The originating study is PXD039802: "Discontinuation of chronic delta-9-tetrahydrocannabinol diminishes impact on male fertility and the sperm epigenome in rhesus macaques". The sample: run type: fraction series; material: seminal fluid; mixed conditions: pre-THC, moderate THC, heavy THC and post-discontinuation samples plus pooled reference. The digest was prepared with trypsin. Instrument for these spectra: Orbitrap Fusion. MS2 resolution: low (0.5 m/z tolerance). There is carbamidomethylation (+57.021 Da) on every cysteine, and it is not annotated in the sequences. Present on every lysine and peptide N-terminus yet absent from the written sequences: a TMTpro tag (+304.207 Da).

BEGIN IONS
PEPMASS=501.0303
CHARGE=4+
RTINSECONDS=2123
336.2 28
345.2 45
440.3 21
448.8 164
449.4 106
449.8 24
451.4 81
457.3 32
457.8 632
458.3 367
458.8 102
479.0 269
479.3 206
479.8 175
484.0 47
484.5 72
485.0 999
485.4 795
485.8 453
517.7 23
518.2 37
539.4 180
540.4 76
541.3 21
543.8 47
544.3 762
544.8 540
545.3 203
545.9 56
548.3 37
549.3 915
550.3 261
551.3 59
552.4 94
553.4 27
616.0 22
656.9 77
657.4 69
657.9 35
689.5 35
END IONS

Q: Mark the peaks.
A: y1+ at 451.4, y2+ at 552.4, y3+ at 689.5, y5++ at 457.8, y7++ at 543.8, y10+++ at 485.0, b2+ at 549.3, b9++ at 656.9, b2+ isotope at 550.3, y2+ isotope at 553.4

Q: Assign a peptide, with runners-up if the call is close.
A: EDIRPGDPQHTK (prob. 98%)

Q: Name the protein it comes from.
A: Polypeptide N-acetylgalactosaminyltransferase (GALNT10, F7BKN0), residues 509 to 520 (not unique: other genes encoding it, 1).

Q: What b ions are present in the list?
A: b2 and b9.

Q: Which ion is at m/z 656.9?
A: The identity of the m/z 656.9 peak is b9++: the first 9 residues (EDIRPGDPQ), charge 2+.